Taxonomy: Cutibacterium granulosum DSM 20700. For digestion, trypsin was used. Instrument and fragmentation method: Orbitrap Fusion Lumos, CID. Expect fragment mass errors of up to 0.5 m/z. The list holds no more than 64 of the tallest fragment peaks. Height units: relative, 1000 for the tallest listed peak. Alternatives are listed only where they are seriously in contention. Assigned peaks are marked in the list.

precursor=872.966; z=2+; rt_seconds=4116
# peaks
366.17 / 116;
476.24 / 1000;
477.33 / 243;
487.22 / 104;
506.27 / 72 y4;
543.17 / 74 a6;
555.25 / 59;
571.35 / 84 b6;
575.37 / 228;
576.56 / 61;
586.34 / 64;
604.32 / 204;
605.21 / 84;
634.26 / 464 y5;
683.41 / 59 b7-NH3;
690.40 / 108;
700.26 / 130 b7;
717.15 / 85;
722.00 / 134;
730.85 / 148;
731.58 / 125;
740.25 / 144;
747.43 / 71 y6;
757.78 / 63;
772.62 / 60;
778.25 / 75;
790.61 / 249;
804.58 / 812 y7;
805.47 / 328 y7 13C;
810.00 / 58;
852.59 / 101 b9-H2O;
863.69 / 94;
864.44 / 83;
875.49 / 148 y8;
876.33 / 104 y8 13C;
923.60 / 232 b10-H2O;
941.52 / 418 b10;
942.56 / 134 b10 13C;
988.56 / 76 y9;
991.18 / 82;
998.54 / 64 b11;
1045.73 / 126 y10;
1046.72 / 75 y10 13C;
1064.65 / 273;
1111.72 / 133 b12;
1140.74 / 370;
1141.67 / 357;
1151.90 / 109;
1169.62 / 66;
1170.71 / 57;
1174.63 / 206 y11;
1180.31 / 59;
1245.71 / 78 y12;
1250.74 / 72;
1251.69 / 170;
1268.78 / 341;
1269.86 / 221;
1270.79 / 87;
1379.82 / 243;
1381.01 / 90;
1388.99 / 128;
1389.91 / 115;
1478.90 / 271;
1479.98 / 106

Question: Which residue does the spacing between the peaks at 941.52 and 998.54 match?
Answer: The spacing of 57.02 matches glycine (G), whose residue mass is 57.02.

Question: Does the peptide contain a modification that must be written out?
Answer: The answer is no.

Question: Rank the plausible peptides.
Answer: TGVELAEGLAGIQMISR, 0.99

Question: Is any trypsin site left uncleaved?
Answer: The peptide contains none.

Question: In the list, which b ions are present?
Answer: b6, b7, b10, b11 and b12.

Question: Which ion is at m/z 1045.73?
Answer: mz=1045.73; ion=y10; description=the last 10 residues (GLAGIQMISR), charge 1+